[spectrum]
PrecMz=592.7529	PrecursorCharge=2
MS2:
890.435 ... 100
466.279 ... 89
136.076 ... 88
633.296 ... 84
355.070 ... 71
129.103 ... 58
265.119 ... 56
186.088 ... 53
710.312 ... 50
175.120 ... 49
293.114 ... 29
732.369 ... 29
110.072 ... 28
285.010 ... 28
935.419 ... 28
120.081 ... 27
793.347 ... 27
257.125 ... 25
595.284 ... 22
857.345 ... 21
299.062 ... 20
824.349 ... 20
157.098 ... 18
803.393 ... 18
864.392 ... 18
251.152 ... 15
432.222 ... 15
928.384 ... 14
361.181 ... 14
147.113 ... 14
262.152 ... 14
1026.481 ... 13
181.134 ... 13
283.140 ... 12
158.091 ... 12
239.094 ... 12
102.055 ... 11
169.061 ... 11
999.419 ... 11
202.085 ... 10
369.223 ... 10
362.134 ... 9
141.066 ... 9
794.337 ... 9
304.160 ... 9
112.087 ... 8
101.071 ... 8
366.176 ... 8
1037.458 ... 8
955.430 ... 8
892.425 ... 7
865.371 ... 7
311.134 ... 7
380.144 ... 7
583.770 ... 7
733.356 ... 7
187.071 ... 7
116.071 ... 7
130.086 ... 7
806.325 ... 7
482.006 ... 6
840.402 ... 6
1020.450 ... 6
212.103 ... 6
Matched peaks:
- y1, 175.120
- y2, 304.160
- y3, 361.181
- y4, 432.222
- y5, 595.284
- y6, 710.312
- y7, 857.345
- y8, 928.384
- y9, 999.419
- b2, 186.088
- b3, 257.125
- y7-CH4SO, 793.347
- y8-CH4SO, 864.392
- y9-CH4SO, 935.419
- b2-NH3, 169.061
- b4-NH3, 311.134
- b8-H2O, 806.325
- a2, 158.091
- E immonium, 102.055
- R-NH3 immonium, 112.087
- Y immonium, 136.076
Match: ANAAM[Oxidation]DYAGER
P(correct): 0.99
Next best: n/a
Mods: oxidation on M5; Elemental formula: C47H73N15O19S; Intensity explained: 35%; Bond coverage: 9 of 10; Species: Trypanosoma brucei; Order not fixed by the main ion series: A1-N2

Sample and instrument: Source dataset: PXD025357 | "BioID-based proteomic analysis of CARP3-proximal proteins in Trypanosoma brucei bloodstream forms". Sampled organism(s): Trypanosoma brucei. The digesting enzyme was trypsin. Spectrometer: Q Exactive. The peak lists were processed by MaxQuant, which moves fragments of known charge to their 1+ m/z.